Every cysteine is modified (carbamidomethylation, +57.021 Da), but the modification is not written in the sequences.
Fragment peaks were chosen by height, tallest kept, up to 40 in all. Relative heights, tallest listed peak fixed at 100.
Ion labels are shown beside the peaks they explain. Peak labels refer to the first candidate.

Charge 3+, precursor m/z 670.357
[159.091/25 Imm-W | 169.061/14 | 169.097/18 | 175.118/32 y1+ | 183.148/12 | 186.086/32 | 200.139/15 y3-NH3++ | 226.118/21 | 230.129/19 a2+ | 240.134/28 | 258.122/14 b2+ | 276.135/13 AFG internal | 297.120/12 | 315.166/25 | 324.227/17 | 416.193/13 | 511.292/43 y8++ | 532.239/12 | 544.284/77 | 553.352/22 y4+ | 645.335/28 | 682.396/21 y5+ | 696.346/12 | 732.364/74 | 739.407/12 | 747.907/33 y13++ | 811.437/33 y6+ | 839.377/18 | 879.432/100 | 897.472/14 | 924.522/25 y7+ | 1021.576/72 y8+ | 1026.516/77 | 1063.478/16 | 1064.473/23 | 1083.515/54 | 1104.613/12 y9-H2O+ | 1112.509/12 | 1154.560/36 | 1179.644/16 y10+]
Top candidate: WAEKPAFGTPLEEHLKR
Confidence: 99%
Mods: none | Explained intensity: 34% | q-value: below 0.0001 | Protein match: Rho GTPase-activating protein 17 (ARHGAP17, Q68EM7) | Location: 244-260 | Taxon: Homo sapiens | Neutral mass: 2008.049 Da

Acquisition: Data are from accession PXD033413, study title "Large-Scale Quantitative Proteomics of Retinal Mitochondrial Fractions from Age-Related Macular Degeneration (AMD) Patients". Organism: Homo sapiens. The sample: material: retinal pigment epithelium, organelle-enriched fraction; clinical group: early AMD (Minnesota Grading System stage 2). Proteolytic enzyme: trypsin. Measurements were performed with Orbitrap Fusion Lumos as the instrument.